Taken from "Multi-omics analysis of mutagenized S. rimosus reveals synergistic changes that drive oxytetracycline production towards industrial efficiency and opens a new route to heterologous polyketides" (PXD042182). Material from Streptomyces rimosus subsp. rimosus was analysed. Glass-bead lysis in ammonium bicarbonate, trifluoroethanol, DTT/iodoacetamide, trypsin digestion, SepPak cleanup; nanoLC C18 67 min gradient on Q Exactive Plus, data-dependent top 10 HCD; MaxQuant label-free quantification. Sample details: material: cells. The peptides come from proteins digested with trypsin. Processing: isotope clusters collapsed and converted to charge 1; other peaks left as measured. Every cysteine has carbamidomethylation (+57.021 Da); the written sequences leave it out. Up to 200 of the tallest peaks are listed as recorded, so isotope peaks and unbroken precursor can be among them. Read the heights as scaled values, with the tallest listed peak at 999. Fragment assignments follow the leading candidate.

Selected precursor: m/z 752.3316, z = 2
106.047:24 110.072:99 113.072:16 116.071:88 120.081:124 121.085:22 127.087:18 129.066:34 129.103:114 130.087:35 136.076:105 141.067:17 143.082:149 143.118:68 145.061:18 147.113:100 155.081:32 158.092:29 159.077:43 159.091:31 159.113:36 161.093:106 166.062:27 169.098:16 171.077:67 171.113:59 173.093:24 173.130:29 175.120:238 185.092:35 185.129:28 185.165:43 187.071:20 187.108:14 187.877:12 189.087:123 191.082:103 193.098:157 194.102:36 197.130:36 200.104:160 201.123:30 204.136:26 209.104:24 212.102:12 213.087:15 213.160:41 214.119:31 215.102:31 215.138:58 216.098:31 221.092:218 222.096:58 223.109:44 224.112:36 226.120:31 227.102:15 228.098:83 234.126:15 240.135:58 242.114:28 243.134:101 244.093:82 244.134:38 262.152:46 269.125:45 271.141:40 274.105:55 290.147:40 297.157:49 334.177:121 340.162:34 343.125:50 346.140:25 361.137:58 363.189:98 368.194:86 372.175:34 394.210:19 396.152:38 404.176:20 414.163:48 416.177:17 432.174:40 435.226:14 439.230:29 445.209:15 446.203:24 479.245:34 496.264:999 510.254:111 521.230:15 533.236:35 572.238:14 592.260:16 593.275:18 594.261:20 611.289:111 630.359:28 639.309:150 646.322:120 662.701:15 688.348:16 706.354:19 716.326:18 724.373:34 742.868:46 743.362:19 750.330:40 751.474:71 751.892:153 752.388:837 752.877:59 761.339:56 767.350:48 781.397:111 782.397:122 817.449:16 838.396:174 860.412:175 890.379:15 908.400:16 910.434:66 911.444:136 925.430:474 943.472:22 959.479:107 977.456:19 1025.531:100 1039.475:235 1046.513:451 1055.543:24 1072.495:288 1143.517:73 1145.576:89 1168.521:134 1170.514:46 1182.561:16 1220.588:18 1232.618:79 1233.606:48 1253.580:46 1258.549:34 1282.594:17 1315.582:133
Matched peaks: y1 +K at 147.113; y3 +SE at 363.189; y4 +F at 510.254; y5 +E at 639.309; y6 +Q at 767.350; y7 +A at 838.396; y8 +S at 925.430; y9 +F at 1072.495; y10 +A at 1143.517; y11 +D at 1258.549; y12 +G at 1315.582; b2 +ST at 189.087; b4 +GD at 361.137; b5 +A at 432.174; y1-18 at 129.103; y1-17 at 130.087; y6-17 at 750.330; y8-17 at 908.400; b2-18 at 171.077; b3-18 at 228.098; b4-18 at 343.125; b5-18 at 414.163; a2 at 161.093; a5 at 404.176; internal GDA at 244.093; internal TGD at 274.105; internal SAQE at 416.177; imm(F) at 120.081; imm(F) 13C at 121.085
Candidates, best first:
1. STGDAFSAQEFSEK - confident, 99%
Modifications: none
Calculated monoisotopic mass: 1502.6525 Da
Precursor mass error: -2.6 ppm
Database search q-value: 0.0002
From protein: Uncharacterized protein (SRIMR7_27070, A0ABY3Z6Q5)
Protein positions: 275-288
Precursor neutral mass: 1502.649 Da
Residues the ladder does not order: S1-T2, S12-E13